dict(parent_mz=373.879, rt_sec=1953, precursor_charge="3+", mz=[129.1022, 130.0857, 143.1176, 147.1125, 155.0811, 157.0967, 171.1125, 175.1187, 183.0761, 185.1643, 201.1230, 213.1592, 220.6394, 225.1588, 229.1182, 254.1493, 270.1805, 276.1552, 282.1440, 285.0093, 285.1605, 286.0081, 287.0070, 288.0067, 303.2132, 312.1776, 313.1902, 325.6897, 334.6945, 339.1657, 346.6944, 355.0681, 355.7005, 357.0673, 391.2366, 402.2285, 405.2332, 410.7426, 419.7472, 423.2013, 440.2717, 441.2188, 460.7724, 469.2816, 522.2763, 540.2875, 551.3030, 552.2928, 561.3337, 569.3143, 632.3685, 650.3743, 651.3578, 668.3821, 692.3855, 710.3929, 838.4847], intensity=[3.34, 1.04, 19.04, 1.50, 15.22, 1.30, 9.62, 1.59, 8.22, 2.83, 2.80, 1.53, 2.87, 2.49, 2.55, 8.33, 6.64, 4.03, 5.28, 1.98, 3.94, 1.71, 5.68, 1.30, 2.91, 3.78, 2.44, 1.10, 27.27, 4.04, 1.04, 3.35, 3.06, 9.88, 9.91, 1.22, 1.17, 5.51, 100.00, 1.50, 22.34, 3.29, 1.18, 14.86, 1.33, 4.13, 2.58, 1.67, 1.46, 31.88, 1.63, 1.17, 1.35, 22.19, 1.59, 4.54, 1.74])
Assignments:
- 147.1125: y1 +K
- 303.2132: y2 +R
- 440.2717: y3 +H
- 220.6394: y3++
- 569.3143: y4 +E
- 285.1605: y4++
- 668.3821: y5 +V
- 334.6945: y5++
- 391.2366: y6++ +L
- 838.4847: y7 +G
- 419.7472: y7++
- 469.2816: y8++ +V
- 313.1902: y8+++
- 183.0761: b2 +[Gln->pyro-Glu]-QA
- 282.1440: b3 +V
- 339.1657: b4 +G
- 129.1022: y1-H2O
- 130.0857: y1-NH3
- 551.3030: y4-H2O
- 552.2928: y4-NH3
- 276.1552: y4-H2O++
- 650.3743: y5-H2O
- 651.3578: y5-NH3
- 325.6897: y5-H2O++
- 410.7426: y7-H2O++
- 460.7724: y8-NH3++
- 155.0811: a2
- 254.1493: a3
- 143.1176: internal-AV-CO
- 157.0967: internal-VG
- 171.1125: internal-AV
- 185.1643: internal-LV-CO
- 201.1230: internal-VE-CO
- 213.1592: internal-LV
- 229.1182: internal-VE
- 270.1805: internal-VGL
- 522.2763: internal-VEHR
Peptide call: [Gln->pyro-Glu]-QAVGLVEHRK
P(correct): 99%
PTMs: cyclisation to pyroglutamate on the N-terminus | Chemical formula: C49H82N16O14 | Calculated monoisotopic mass: 1118.6196 Da | Explained intensity: 86% | Cleavages seen: 8 of 9 | Source protein: Unconventional prefoldin RPB5 interactor 1 (URI1, O94763) | Location: 112-121 | Species: Homo sapiens | Measured neutral mass: 1118.615 Da

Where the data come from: Sample: Homo sapiens. Cleaved with trypsin. Fragmentation was carried out by HCD.